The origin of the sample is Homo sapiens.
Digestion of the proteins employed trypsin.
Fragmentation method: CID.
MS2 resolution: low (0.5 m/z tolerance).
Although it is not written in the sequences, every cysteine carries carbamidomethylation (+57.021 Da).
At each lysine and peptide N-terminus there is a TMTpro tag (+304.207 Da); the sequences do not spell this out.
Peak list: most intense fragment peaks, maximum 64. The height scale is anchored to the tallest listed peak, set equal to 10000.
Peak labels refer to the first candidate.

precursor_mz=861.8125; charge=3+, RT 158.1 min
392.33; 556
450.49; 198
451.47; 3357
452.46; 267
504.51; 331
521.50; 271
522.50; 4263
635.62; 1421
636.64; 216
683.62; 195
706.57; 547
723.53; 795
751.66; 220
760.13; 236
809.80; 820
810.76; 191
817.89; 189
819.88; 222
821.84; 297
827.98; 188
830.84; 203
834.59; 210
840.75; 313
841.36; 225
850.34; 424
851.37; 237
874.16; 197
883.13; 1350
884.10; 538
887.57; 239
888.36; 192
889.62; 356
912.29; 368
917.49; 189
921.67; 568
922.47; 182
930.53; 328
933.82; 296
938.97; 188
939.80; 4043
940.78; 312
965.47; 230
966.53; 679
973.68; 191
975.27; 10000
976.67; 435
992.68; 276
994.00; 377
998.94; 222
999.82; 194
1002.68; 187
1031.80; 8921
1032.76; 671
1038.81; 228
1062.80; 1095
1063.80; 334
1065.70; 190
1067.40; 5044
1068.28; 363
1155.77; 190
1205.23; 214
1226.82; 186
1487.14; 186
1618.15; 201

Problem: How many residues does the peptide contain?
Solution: It contains 18 residues.

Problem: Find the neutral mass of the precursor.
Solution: 2582.416 Da [(m/z − 1.00728) × 3].

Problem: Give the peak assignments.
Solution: 451.47 y1 | 522.50 y2 | 635.62 y3 | 706.57 y4 | 392.33 b1 | 723.53 b4 | 1062.80 b7 | 760.13 b11++ | 809.80 b12++ | 939.80 b14++ | 975.27 b15++ | 1031.80 b16++ | 1067.40 b17++ | 504.51 y2-H2O | 452.46 y1 13C | 636.64 y3 13C | 1063.80 b7 13C

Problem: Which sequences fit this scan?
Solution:
1. SPSFPLEPDDEVFLAIAK | near certain

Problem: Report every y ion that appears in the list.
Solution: y1, y2, y3 and y4.

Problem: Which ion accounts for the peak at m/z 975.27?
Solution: m/z 975.27, ion b15++, the first 15 residues (SPSFPLEPDDEVFLA), charge 2+.

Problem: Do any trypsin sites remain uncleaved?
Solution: Missed cleavages: none.

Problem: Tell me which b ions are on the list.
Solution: b1, b4, b7, b11, b12, b14, b15, b16 and b17.